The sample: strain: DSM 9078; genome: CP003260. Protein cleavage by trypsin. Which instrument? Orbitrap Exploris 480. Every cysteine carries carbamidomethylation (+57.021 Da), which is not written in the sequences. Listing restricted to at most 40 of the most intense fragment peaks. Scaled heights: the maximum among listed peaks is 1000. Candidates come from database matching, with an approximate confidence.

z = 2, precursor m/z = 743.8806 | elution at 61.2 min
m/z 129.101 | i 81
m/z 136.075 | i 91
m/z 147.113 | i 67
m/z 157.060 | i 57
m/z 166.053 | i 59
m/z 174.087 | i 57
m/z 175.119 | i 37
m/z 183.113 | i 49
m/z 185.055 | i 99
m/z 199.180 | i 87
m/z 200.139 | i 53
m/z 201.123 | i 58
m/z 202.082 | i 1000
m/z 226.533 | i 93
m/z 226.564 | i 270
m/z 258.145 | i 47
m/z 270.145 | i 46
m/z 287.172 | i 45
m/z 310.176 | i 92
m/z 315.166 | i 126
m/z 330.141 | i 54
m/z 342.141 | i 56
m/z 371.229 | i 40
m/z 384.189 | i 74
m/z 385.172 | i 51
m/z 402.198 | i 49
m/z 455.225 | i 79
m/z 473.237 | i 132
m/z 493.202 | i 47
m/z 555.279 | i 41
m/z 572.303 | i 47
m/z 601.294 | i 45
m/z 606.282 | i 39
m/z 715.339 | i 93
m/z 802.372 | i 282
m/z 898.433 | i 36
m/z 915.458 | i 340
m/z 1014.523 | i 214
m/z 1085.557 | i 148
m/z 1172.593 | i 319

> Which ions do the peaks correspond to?
147.113,y1 +K
310.176,y2 +Y
601.294,y4 +QY
715.339,y5 +N
802.372,y6 +S
915.458,y7 +L
1085.557,y9 +AV
1172.593,y10 +S
202.082,b2 +SN
315.166,b3 +I
402.198,b4 +S
473.237,b5 +A
572.303,b6 +V
1014.523,b10
129.101,y1-H2O
898.433,y7-NH3
185.055,b2-NH3
384.189,b4-H2O
385.172,b4-NH3
455.225,b5-H2O
555.279,b6-NH3
174.087,a2
287.172,a3
183.113,int(IS-H2O)
201.123,int(IS)
258.145,int(SAV)
330.141,int(SNQ)
371.229,int(ISAV)
493.202,int(SNQY)
136.075,immonium Y

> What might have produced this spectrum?
SNISAVLSNQYYK
ID confidence: 0.99

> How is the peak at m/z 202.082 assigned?
That peak, m/z 202.082, is b2: the first 2 residues (SN), charge 1+.

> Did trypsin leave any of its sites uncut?
The peptide contains none.

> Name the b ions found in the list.
b2, b3, b4, b5, b6 and b10.